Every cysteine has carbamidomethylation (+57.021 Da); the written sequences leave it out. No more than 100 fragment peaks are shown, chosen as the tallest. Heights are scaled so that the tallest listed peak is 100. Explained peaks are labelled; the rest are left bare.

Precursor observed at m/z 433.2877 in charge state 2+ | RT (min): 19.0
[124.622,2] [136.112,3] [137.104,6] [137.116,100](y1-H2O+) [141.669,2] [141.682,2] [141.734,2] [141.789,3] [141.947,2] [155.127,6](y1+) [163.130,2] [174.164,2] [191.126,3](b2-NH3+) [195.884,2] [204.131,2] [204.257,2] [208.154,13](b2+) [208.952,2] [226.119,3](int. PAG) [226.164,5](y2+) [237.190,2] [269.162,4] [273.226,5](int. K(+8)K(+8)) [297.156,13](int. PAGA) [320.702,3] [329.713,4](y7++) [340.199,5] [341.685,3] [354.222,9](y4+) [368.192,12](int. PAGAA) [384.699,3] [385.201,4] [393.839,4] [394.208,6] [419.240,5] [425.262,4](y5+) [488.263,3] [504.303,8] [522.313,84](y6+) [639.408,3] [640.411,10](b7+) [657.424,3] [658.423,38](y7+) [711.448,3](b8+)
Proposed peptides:
1. AK(+8)K(+8)PAGAAK(+8) (99%)
Modified residues: a heavy SILAC label on K2, a heavy SILAC label on K3 and a heavy SILAC label on K9
Elemental formula: C19[13C]18H68N6[15N]6O10
Theoretical neutral mass: 864.5607 Da
Mass error: +0.1 ppm
Source protein: Histone H1.4 (H1-4, P10412)
Residues: 128-136
Order taken from the database: A1-K2, G6-A7

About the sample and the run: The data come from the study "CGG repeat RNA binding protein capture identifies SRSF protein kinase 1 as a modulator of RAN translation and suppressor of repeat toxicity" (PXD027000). Sampled organism(s): Homo sapiens. The study captures proteins bound to CGG repeat RNA inside cells to find regulators of repeat-associated non-AUG (RAN) translation in FXTAS. HEK293T cells were SILAC-labelled, with light cells expressing a PP7-tagged AUG-nLuc control RNA, medium cells a CGG100 repeat RNA and heavy cells a GGGGCC70 repeat RNA. Tagged RNAs were pulled down via FLAG-tagged PP7 coat protein under basal conditions or after thapsigargin-induced stress, in two independent experiments. Sample details: strain: HEK293T; material: cells; extract: FLAG pull-down of PP7-tagged RNA. Proteins were digested with trypsin. Spectra from Orbitrap Fusion, fragmentation method HCD.